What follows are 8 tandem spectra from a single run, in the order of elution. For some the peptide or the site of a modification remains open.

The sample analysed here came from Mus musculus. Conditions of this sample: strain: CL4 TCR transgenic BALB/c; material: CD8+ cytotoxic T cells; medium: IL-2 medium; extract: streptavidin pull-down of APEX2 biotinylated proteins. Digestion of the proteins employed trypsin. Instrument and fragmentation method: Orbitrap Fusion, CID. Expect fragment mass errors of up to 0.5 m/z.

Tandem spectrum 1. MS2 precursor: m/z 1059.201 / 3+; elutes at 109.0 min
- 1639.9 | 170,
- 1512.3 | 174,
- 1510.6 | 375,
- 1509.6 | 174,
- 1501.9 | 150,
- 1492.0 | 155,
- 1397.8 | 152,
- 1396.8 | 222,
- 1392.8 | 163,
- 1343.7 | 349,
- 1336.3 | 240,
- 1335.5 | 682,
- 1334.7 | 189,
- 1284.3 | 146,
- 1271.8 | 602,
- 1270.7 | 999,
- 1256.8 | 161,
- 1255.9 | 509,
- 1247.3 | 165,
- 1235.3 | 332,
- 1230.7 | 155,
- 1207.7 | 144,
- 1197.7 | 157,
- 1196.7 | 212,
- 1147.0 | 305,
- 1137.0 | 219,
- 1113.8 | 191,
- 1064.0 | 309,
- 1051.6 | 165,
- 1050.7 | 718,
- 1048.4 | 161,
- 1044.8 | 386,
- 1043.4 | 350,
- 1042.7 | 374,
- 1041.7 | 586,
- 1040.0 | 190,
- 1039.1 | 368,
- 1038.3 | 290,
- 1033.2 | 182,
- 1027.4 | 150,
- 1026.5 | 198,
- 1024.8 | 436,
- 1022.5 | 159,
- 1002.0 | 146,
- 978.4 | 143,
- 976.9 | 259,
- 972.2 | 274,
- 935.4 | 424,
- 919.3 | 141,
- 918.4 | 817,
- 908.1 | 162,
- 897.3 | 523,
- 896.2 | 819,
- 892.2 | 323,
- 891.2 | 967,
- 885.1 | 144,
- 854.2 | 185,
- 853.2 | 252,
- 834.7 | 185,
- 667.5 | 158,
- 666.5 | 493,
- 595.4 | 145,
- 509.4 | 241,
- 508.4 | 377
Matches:
1) [TMT6plex]-YDSAPATDGSGTALGWTVAW[Oxidation]K[TMT6plex]NNYR 35%
Measured neutral mass: 3174.581 Da
Annotated peaks: 1196.7 = y7, 1396.8 = y9, 1639.9 = y11, 1064.0 = y17^2+, 1255.9 = y21^2+, 508.4 = b2, 595.4 = b3, 666.5 = b4, 834.7 = b6, 935.4 = b7, 1050.7 = b8, 1026.5 = b19^2+ or y16-18^2+, 1334.7 = y23^2+ or b12-18, 667.5 = b4 M+1, 1051.6 = b8 M+1, 1197.7 = y7 M+1, 1397.8 = y9 M+1

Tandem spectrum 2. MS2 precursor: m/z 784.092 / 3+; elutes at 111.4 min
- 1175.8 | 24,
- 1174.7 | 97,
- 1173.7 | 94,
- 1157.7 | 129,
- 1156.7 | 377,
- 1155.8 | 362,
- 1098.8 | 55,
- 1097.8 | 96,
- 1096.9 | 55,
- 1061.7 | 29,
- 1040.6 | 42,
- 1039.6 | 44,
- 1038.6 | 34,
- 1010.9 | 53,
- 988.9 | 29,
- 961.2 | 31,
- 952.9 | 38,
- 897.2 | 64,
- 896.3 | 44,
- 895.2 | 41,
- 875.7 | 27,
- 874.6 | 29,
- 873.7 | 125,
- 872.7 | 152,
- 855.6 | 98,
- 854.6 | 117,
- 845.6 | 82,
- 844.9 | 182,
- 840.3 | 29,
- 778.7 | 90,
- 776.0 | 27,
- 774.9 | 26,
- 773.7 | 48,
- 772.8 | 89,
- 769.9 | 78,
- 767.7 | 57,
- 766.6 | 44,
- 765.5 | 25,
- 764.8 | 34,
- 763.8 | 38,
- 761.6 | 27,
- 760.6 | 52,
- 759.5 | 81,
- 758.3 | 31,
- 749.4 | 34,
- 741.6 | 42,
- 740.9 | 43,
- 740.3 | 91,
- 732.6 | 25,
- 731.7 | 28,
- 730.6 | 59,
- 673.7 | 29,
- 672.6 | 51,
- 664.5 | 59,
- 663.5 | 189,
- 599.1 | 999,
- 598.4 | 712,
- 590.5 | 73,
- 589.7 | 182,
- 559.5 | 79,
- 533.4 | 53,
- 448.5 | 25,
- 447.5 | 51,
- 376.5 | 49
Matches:
1) [TMT6plex]-TVELSIPADPANLDSEAK[TMT6plex] with a sodium ion in place of a proton (+21.982 Da); the site is not settled 90%
Source protein: Acetyl-CoA carboxylase 1 (Acaca, Q5SWU9); Measured neutral mass: 2349.254 Da
Annotated peaks: 376.5 = y1, 447.5 = y2, 663.5 = y4, 1173.7 = y9, 740.3 = y12^2+, 961.2 = y16^2+, 672.6 = b4, 759.5 = b5, 872.7 = b6, 589.7 = b9^2+, 730.6 = b12^2+, 844.9 = b14^2+, 1155.8 = y9-18, 1156.7 = y9-17, 741.6 = b5-18, 854.6 = b6-18, 1157.7 = y9-17 M+1

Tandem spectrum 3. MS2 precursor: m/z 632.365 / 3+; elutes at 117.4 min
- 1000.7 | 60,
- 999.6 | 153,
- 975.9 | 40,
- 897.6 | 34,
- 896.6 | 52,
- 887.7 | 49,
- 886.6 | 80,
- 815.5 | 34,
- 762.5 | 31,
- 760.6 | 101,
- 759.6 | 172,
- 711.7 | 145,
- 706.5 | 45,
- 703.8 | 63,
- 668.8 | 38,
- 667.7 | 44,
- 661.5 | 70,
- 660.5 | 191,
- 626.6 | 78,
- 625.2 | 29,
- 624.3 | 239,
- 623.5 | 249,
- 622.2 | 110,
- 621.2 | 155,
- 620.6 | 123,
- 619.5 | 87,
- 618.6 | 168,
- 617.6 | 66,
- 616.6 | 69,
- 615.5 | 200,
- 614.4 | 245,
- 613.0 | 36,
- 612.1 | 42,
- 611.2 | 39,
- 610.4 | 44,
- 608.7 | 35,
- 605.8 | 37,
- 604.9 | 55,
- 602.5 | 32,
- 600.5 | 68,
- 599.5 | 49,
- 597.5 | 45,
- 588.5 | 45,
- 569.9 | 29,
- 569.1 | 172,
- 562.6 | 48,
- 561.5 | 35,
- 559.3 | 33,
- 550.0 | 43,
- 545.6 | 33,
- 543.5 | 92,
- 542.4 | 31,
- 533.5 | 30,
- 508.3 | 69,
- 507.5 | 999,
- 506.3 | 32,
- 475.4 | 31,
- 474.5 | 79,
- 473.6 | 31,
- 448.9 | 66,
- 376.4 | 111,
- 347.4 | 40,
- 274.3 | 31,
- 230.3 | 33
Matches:
1) [TMT6plex]-LGVVC[Carbamidomethyl]GALHVADVSLR 70%
Measured neutral mass: 1894.073 Da
Annotated peaks: 474.5 = y4, 660.5 = y6, 759.6 = y7, 896.6 = y8, 448.9 = y8^2+, 815.5 = b6, 886.6 = b7, 999.6 = b8, 569.1 = b9^2+, 618.6 = b10^2+, 711.7 = b12^2+, 475.4 = y4 M+1, 661.5 = y6 M+1, 760.6 = y7 M+1, 887.7 = b7 M+1, 897.6 = y8 M+1, 1000.7 = b8 M+1

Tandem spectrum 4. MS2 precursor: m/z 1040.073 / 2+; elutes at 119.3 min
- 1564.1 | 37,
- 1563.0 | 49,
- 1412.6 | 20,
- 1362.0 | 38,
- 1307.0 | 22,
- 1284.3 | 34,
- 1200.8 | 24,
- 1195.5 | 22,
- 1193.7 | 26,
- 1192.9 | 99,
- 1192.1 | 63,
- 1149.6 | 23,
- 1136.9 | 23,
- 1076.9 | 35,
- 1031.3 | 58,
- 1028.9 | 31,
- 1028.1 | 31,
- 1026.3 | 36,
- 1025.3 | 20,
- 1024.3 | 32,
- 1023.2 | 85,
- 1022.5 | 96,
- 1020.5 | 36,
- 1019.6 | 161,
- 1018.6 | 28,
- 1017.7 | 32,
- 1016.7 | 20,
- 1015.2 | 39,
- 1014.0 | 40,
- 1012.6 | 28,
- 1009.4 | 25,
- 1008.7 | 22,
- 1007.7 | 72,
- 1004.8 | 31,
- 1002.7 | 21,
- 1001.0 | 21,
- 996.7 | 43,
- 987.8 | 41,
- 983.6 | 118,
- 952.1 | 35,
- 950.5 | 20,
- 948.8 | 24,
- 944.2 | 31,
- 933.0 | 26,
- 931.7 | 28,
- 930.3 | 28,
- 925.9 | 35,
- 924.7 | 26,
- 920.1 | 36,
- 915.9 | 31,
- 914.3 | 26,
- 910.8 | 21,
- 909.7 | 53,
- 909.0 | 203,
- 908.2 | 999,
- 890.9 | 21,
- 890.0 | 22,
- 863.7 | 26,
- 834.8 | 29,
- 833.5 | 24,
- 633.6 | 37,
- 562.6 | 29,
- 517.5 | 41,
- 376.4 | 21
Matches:
1) [TMT6plex]-ATDGSGTALGWTVAWK[TMT6plex] 70%
Measured neutral mass: 2078.131 Da
Annotated peaks: 376.4 = y1, 562.6 = y2, 833.5 = y5, 1019.6 = y6, 1076.9 = y7, 1362.0 = y10, 1563.0 = y13, 517.5 = b3, 1002.7 = y6-17, 1031.3 = prec-18^2+, 1020.5 = y6 M+1, 1564.1 = y13 M+1

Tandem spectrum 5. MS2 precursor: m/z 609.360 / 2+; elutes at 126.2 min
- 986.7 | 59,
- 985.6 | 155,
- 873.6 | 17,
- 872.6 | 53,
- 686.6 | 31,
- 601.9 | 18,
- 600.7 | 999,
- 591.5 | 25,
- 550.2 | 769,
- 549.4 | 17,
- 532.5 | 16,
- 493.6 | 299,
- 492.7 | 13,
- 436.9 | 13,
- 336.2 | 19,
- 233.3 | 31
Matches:
1) [TMT6plex]-INTQWLLT 75%
Measured neutral mass: 1216.705 Da
Annotated peaks: 233.3 = y2, 686.6 = b4, 872.6 = b5, 985.6 = b6, 493.6 = b6^2+, 600.7 = prec-18^2+, 873.6 = b5 M+1, 986.7 = b6 M+1

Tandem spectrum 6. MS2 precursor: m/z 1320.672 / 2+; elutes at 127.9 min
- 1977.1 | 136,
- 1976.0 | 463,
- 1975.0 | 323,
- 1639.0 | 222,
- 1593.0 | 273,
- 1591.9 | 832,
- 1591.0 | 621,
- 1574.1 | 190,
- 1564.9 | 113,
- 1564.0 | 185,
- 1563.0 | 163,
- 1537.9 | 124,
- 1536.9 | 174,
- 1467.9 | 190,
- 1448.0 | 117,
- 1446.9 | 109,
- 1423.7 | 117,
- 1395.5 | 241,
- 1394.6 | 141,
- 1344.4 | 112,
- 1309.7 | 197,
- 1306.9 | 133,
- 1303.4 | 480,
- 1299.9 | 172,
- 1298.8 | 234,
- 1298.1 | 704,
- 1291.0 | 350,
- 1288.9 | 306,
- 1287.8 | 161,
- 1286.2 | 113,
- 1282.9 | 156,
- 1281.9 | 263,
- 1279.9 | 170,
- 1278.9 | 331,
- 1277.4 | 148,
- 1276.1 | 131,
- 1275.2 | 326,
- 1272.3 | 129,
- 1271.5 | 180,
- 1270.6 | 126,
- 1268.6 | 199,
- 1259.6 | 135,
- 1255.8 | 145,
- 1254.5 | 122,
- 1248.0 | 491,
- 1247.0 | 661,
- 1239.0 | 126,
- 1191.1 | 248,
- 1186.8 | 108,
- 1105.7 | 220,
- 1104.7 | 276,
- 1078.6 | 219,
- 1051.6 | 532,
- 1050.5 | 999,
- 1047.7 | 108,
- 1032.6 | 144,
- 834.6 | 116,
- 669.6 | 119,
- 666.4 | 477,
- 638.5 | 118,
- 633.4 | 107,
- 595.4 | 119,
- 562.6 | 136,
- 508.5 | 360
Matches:
1) [TMT6plex]-YDSAPATDGSGTALGWT[Formyl]VAWK[TMT6plex] 85%
Modified residues: a TMT 6/10/11-plex tag on the N-terminus, formylation on T17 and a TMT 6/10/11-plex tag on K21; Source protein: Streptavidin (P22629); Measured neutral mass: 2639.329 Da; Residues the ladder does not order: Y1-D2, P5-A6, T7-D8, G9-S10, G11-T12, W16-V18, W20-K21
Annotated peaks: 562.6 = y2, 633.4 = y3, 1047.7 = y6, 1104.7 = y7, 1288.9 = y9, 1446.9 = y11, 1591.0 = y13, 1975.0 = y17, 508.5 = b2, 595.4 = b3, 666.4 = b4, 834.6 = b6, 1050.5 = b8, 1423.7 = b13, 1536.9 = b14, 1032.6 = b8-18, 638.5 = a4, 1051.6 = b8 M+1, 1105.7 = y7 M+1, 1448.0 = y11 M+1, 1537.9 = b14 M+1, 1976.0 = y17 M+1

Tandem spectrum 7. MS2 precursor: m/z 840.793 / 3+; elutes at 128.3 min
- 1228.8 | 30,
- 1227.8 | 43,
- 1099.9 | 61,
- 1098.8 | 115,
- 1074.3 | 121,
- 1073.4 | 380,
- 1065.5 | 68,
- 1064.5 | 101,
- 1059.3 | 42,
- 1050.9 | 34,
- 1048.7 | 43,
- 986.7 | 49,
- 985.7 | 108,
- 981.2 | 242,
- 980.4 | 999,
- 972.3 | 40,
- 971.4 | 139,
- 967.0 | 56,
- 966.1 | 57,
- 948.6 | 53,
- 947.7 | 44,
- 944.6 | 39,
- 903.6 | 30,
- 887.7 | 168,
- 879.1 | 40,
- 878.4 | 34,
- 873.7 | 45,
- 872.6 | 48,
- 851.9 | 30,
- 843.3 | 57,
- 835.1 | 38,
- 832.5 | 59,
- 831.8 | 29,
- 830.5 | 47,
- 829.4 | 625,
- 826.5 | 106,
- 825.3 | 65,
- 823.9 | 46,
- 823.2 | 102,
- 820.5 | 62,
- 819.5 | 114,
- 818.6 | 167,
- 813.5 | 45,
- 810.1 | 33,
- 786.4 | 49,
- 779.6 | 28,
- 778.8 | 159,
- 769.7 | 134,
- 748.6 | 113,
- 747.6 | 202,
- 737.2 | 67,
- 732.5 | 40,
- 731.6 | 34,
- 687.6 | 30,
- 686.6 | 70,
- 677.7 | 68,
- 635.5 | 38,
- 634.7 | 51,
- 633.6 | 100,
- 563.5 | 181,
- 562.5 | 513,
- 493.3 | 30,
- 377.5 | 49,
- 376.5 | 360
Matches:
1) [TMT6plex]-INTQWLLT[Formyl]SGTTEANAWK[TMT6plex] 60%
2) [TMT6plex]-INTQWLLTS[Formyl]GTTEANAWK[TMT6plex] 15%
3) [TMT6plex]-INTQWLLTSGT[Formyl]TEANAWK[TMT6plex] 15%
Source protein: Streptavidin (P22629); Measured neutral mass: 2519.357 Da
Annotated peaks (best match): 376.5 = y1, 562.5 = y2, 633.6 = y3, 747.6 = y4, 818.6 = y5, 947.7 = y6, 1048.7 = y7, 825.3 = y13^2+, 686.6 = b4, 872.6 = b5, 985.7 = b6, 1098.8 = b7, 1227.8 = b8, 737.2 = b11^2+, 887.7 = b14^2+, 944.6 = b15^2+, 980.4 = b16^2+, 1073.4 = b17^2+, 778.8 = b12-18^2+, 377.5 = y1 M+1, 563.5 = y2 M+1, 634.7 = y3 M+1, 687.6 = b4 M+1, 748.6 = y4 M+1, 819.5 = y5 M+1, 986.7 = b6 M+1, 1099.9 = b7 M+1, 1228.8 = b8 M+1

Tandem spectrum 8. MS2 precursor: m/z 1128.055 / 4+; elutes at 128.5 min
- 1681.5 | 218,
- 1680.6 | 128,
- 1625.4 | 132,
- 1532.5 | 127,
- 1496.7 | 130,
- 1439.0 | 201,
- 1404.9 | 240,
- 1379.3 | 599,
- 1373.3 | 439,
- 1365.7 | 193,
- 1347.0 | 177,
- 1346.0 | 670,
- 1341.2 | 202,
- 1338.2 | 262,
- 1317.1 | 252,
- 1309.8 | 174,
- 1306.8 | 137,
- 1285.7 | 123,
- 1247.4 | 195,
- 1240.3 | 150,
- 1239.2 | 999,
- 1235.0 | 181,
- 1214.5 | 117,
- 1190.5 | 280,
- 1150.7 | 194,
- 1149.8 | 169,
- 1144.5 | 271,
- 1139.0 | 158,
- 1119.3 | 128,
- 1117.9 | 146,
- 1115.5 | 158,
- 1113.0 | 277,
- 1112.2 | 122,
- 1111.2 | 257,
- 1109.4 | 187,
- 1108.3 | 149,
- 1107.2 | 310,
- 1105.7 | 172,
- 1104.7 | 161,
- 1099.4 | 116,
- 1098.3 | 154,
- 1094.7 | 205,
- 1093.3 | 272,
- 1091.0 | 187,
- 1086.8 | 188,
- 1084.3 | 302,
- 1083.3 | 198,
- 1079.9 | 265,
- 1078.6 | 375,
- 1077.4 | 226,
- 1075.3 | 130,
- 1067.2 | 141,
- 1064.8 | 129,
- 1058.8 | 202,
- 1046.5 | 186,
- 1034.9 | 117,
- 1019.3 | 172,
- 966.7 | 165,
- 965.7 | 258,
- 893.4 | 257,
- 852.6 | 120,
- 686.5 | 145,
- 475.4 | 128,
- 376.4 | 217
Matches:
1) [TMT6plex]-GILGYTEDQVVSC[Carbamidomethyl]DFNSNSHSSTFDAGAGIALNDNFVK[TMT6plex] selected as M+1 35%
2) [TMT6plex]-GILGYTEDQVVSC[Carbamidomethyl]DFNSNSHSSTFDAGAGIALNDN[Deamidated]FVK[TMT6plex] 5%
Measured neutral mass: 4508.191 Da (M+1 peak)
Annotated peaks (best match): 376.4 = y1, 475.4 = y2, 965.7 = y6, 1149.8 = y8, 1404.9 = b11, 1680.6 = b30^2+, 1078.6 = b8 or y7, 966.7 = y6 M+1